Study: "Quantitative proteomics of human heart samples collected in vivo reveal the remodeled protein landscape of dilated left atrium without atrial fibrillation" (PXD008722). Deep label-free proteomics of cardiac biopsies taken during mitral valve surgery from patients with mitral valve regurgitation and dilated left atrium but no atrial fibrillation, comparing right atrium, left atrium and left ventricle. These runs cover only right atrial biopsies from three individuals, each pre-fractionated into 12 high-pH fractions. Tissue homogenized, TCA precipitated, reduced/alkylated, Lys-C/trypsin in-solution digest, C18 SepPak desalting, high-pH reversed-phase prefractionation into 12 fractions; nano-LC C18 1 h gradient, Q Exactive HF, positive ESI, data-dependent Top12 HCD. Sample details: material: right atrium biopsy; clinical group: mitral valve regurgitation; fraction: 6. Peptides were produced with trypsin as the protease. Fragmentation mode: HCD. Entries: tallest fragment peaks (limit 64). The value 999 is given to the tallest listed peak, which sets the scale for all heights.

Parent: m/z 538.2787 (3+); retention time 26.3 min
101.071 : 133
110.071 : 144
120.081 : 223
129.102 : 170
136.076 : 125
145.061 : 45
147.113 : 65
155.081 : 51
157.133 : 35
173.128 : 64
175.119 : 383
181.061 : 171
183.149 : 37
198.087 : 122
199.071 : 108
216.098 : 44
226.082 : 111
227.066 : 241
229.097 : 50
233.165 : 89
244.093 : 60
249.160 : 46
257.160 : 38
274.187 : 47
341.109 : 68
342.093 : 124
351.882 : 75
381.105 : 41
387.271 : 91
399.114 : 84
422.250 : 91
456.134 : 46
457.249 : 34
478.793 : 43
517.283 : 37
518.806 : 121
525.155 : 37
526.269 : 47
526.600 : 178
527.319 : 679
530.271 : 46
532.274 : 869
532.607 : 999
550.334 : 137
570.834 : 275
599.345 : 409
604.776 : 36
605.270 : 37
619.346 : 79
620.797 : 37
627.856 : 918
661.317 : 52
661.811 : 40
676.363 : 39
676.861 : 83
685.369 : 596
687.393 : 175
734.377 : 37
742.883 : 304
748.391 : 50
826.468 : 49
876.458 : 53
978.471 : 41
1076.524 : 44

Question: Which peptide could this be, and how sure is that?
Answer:
1. QDDGGSPIRHYLVR, confident, 99%

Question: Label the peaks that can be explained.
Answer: 175.119 is y1 +R, 274.187 is y2 +V, 387.271 is y3 +L, 550.334 is y4 +Y, 687.393 is y5 +H, 422.250 is y6 2+ +R, 478.793 is y7 2+ +I, 527.319 is y8 2+ +P, 570.834 is y9 2+ +S, 599.345 is y10 2+ +G, 627.856 is y11 2+ +G, 685.369 is y12 2+ +D, 457.249 is y12 3+, 742.883 is y13 2+ +D, 244.093 is b2 +QD, 257.160 is y2-NH3, 826.468 is y6-NH3, 518.806 is y8-NH3 2+, 619.346 is y11-NH3 2+, 676.363 is y12-H2O 2+, 676.861 is y12-NH3 2+, 226.082 is b2-H2O, 227.066 is b2-NH3, 341.109 is b3-H2O, 342.093 is b3-NH3, 399.114 is b4-NH3, 456.134 is b5-NH3, 604.776 is b11-H2O 2+, 605.270 is b11-NH3 2+, 661.317 is b12-H2O 2+, 661.811 is b12-NH3 2+, 101.071 is a1, 216.098 is a2, 532.274 is prec-H2O 3+, 145.061 is internal GS, 110.071 is imm(H), 136.076 is imm(Y), 532.607 is prec-H2O 3+ iso1